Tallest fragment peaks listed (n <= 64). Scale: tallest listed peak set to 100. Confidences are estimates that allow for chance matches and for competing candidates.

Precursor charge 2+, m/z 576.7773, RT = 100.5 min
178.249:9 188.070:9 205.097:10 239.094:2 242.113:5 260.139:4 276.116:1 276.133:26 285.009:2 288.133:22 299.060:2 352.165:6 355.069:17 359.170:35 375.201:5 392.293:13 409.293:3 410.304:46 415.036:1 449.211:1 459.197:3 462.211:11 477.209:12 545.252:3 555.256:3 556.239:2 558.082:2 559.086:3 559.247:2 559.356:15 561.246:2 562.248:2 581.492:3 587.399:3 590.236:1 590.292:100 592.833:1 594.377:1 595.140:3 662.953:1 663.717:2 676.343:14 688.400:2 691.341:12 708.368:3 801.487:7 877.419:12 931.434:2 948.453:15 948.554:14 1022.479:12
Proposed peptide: SQNFITWAW
Match confidence: very strong, 99%
Competing matches: n/a
Formula: C56H73N13O14
Share of listed intensity explained: 59%
Bonds covered: 5 of 8
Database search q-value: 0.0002
From protein: FAS-associated factor 1 (FAF1, Q9UNN5)
Location: 405-413
Organism: Homo sapiens
Order not fixed by the main ion series: S1-F4
Peak assignments:
ion	m/z
y1	205.097
TW-CO internal	260.139
y2	276.133
TW internal	288.133
TWA internal	359.170
NFI internal	375.201
a4	449.211
b4-H2O	459.197
y3	462.211
b4	477.209
y4-H2O	545.252
b5	590.292
y5	676.343
b6	691.341
b7	877.419
b8-NH3	931.434
b8	948.453

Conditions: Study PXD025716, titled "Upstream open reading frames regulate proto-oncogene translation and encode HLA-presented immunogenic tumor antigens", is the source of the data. The material is from Homo sapiens. Sample conditions: material: CD34-enriched hematopoietic progenitor cells from mobilized blood; clinical group: benign (no hematological malignancy); extract: HLA class I peptides (W6/32 immunoaffinity); method: nano-LC-MS/MS, Orbitrap Fusion Lumos, CID, positive. Protease digestion: not performed. The fragments were produced by CID.